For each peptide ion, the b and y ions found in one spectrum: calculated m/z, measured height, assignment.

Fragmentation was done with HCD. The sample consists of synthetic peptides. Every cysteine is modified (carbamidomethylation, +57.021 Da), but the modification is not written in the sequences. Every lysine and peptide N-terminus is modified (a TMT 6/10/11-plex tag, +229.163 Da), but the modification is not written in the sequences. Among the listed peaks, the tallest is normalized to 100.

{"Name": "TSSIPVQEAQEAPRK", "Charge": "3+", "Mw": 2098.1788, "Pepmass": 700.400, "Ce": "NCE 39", "peaks": {"1481.827": [6, "y11"],"1384.775": [1, "y10"],"1285.706": [4, "y9"],"1270.684": [1, "b10"],"1157.648": [5, "y8"],"1142.625": [2, "b9"],"1071.588": [4, "b8"],"1028.605": [8, "y7"],"957.568": [5, "y6"],"942.546": [5, "b7"],"884.991": [7, "y14(2+)"],"862.462": [2, "b14(2+)"],"841.475": [3, "y13(2+)"],"829.509": [5, "y5"],"814.487": [17, "b6"],"797.959": [6, "y12(2+)"],"741.417": [71, "y11(2+)"],"715.419": [5, "b5"],"692.891": [4, "y10(2+)"],"643.357": [11, "y9(2+)"],"629.430": [9, "y3"],"618.366": [100, "b4"],"579.327": [5, "y8(2+)"],"514.806": [39, "y7(2+)"],"505.282": [77, "b3"],"479.288": [5, "y6(2+)"],"418.250": [21, "b2"],"415.258": [5, "y5(2+)"],"376.276": [32, "y1"],"350.737": [56, "y4(2+)"],"331.218": [33, "b1"],"315.218": [14, "y3(2+)"]}}

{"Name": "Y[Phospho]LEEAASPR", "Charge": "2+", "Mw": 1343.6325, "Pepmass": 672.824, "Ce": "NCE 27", "peaks": {"1170.528": [5, "b8"],"1073.475": [22, "b7"],"986.443": [31, "b6"],"915.406": [18, "b5"],"872.447": [12, "y8"],"844.369": [56, "b4"],"759.363": [7, "y7"],"715.327": [35, "b3"],"630.321": [39, "y6"],"586.284": [10, "b2"],"501.278": [83, "y5"],"473.200": [23, "b1"],"430.241": [24, "y4"],"359.204": [60, "y3"],"272.172": [100, "y2"],"175.119": [30, "y1"]}}

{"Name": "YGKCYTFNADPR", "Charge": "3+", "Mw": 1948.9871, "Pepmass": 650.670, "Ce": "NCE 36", "peaks": {"839.919": [52, "b10(2+)"],"782.405": [5, "b9(2+)"],"746.887": [11, "b8(2+)"],"689.865": [4, "b7(2+)"],"616.331": [7, "b6(2+)"],"565.807": [3, "b5(2+)"],"484.275": [2, "b4(2+)"],"404.260": [1, "b3(2+)"],"393.234": [2, "b1"],"272.172": [100, "y2"],"175.119": [17, "y1"]}}

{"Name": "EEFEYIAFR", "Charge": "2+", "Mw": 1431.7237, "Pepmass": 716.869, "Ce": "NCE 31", "peaks": {"1258.619": [36, "b8"],"1111.551": [91, "b7"],"1074.526": [58, "y8"],"1040.514": [64, "b6"],"945.483": [41, "y7"],"927.430": [100, "b5"],"798.414": [13, "y6"],"764.366": [90, "b4"],"669.372": [46, "y5"],"635.324": [15, "b3"],"506.309": [12, "y4"],"488.255": [39, "b2"],"393.224": [13, "y3"],"359.213": [29, "b1"],"322.187": [8, "y2"],"175.119": [66, "y1"]}}

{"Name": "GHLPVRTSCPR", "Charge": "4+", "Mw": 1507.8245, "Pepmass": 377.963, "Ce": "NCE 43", "peaks": {"620.282": [25, "y5"],"543.298": [3, "y9(2+)"],"537.335": [4, "b3"],"519.234": [12, "y4"],"486.756": [46, "y8(2+)"],"438.229": [20, "y7(2+)"],"432.202": [4, "y3"],"424.251": [100, "b2"],"388.695": [7, "y6(2+)"],"324.840": [2, "y8(3+)"],"287.192": [95, "b1"],"272.172": [16, "y2"],"212.629": [15, "b2(2+)"],"175.119": [17, "y1"]}}

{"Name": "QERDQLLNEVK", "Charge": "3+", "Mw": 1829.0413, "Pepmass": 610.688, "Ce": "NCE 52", "peaks": {"999.542": [3, "b6"],"886.458": [7, "b5"],"831.514": [3, "y5"],"758.399": [37, "b4"],"718.430": [7, "y4"],"643.372": [8, "b3"],"613.838": [6, "b8(2+)"],"604.387": [9, "y3"],"556.817": [6, "b7(2+)"],"500.275": [11, "b6(2+)"],"487.271": [59, "b2"],"475.344": [34, "y2"],"443.733": [33, "b5(2+)"],"379.703": [97, "b4(2+)"],"376.276": [100, "y1"],"358.229": [93, "b1"],"322.190": [23, "b3(2+)"]}}

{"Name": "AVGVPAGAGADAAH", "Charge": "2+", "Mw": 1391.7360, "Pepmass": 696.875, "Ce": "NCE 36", "peaks": {"1237.674": [8, "b13"],"1166.637": [8, "b12"],"1095.600": [10, "b11"],"909.536": [5, "b9"],"852.514": [12, "b8"],"837.385": [13, "y10"],"781.477": [9, "b7"],"724.456": [12, "b6"],"669.295": [4, "y8"],"612.274": [5, "y7"],"556.366": [87, "b4"],"541.237": [12, "y6"],"457.297": [32, "b3"],"413.178": [3, "y4"],"400.276": [13, "b2"],"301.207": [13, "b1"],"298.151": [13, "y3"],"227.114": [26, "y2"],"156.077": [100, "y1"]}}